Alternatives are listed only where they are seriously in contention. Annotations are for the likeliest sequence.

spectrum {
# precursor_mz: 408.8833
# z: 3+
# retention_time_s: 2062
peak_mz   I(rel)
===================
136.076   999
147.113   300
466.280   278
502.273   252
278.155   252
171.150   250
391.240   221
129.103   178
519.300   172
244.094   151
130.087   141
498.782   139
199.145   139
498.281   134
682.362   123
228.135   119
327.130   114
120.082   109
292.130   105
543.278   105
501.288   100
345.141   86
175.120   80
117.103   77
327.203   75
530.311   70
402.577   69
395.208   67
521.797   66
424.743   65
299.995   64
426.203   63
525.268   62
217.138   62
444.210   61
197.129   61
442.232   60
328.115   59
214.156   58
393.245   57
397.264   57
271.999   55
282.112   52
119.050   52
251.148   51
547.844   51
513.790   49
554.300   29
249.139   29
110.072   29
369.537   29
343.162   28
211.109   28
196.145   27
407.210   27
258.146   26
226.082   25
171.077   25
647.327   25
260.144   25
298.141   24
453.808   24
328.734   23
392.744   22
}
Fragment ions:
  136.076 imm. Y
  147.113 y1
  502.273 y4-NH3
  278.155 y2
  171.150 a2
  391.240 y3
  129.103 y1-H2O
  519.300 y4
  244.094 int(QD)
  130.087 y1-NH3
  199.145 b2
  682.362 y5
  228.135 int(VQ)
  327.130 int(QDT-H2O)
  292.130 int(YQ)
  543.278 b5
  501.288 y4-H2O
  345.141 int(QDT)
  327.203 b3
  525.268 b5-H2O
  444.210 int(VQDT)
  442.232 b4
  343.162 int(VQD)
  260.144 y2-H2O
Peptide call: VVQDTYQIMK
Match confidence: very high
Next best: n/a
Calculated monoisotopic mass: 1223.6220 Da | Explained intensity: 64% | Backbone bonds with an ion: 8 of 9 | Source protein: Hepatocyte growth factor-regulated tyrosine kinase substrate (HGS, O14964) | Protein positions: 127-136 | Measured neutral mass: 1223.628 Da | Order taken from the database: none

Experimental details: Sample from Homo sapiens. Protein cleavage by trypsin. Precursor fragmentation: HCD.